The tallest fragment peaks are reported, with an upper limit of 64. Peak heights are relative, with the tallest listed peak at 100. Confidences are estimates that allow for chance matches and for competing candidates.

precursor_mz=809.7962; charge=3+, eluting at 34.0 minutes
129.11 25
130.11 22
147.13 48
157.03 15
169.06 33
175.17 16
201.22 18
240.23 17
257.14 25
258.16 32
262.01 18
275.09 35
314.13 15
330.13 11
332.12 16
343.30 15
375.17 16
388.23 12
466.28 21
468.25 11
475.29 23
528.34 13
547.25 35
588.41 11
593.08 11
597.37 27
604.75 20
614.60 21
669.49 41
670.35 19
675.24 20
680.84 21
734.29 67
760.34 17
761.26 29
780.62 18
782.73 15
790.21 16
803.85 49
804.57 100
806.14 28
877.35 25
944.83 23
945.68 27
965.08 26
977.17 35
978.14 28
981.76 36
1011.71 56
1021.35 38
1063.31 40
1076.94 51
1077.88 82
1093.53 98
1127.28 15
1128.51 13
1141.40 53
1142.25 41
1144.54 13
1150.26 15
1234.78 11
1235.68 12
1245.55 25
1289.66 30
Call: RGEVVEAKPARPVTVYSISLQK
Estimated probability: 90%
PTMs: none
Molecular formula: C108H183N31O32
Monoisotopic mass: 2426.3645 Da
Error: +0.9 ppm
Matched intensity: 32%
Organism: Homo sapiens
Neutral mass: 2426.367 Da
Order taken from the database: R1-E3, V4-R11, P12-Y16
Marked peaks: 1011.71 = b19-H2O^2+ | 1141.40 = b21^2+ | 1076.94 = b20^2+ | 803.85 = parent-H2O^3+ | 147.13 = y1 | 275.09 = y2 | 977.17 = b18^2+ | 761.26 = b21^3+ | 597.37 = b11^2+ | 129.11 = a1 or y1-H2O | 257.14 = y2-H2O | 877.35 = b16^2+ | 475.29 = y4 | 680.84 = b19^3+ | 675.24 = y6 | 343.30 = b3 | 1127.28 = y21-H2O^2+ | 388.23 = y3 | 1234.78 = y11 | 588.41 = y5

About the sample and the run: The sample under study is from Homo sapiens. Sample conditions: strain: HEK; material: cell lysate; extract: GFP-Trap immunoprecipitation, on-bead trypsin/LysC digest; time: 2 days after transfection. Digestion of the proteins employed trypsin. Fragmentation was carried out by HCD, with Orbitrap Fusion as the instrument. Fragment m/z values are accurate only to about 0.5.